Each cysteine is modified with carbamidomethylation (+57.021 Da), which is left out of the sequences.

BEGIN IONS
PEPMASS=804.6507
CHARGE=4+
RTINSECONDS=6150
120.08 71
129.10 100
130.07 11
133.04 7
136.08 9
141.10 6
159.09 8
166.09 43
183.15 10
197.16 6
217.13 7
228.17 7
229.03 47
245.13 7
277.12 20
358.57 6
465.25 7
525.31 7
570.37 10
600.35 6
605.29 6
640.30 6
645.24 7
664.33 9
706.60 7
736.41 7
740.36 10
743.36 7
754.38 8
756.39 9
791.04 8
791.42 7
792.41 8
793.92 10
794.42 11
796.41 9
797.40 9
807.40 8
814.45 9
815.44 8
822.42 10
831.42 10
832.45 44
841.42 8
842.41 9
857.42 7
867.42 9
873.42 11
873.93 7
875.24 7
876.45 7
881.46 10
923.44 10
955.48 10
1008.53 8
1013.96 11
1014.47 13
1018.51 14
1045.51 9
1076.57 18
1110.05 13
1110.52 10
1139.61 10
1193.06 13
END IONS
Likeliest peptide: KVLGTAFDPFLGGKNFDEKLVEHFCAEF
Estimated probability: 90%
Modified residues: only the fixed ones
Elemental formula: C150H219N35O42S
Monoisotopic mass: 3214.5798 Da
Precursor mass error: -1.9 ppm
Cleavages seen: 8 of 27
From protein: Heat shock protein 105 kDa (HSPH1, Q92598)
Location: 221-248
Organism: Homo sapiens
Neutral mass: 3214.574 Da
Order taken from the database: K1-V2, L3-A6, F7-D8, G12-E18, K19-E27
Explained peaks: 120.08 -> immonium F, 133.04 -> immonium C(cam), 166.09 -> y1, 228.17 -> b2, 277.12 -> y2-H2O, 465.25 -> b9++, 570.37 -> b6, 640.30 -> y10++, 814.45 -> b8-H2O, 815.44 -> b8-NH3, 832.45 -> b8, 1013.96 -> y17++, 1076.57 -> b10

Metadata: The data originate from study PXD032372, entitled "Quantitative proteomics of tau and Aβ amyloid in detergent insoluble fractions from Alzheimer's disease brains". The sample material stems from Homo sapiens. Conditions of this sample: material: frontal cortex; clinical group: Alzheimer's disease. Enzyme: Lys-N. Instrument used: Orbitrap Eclipse. Fragmentation used: HCD.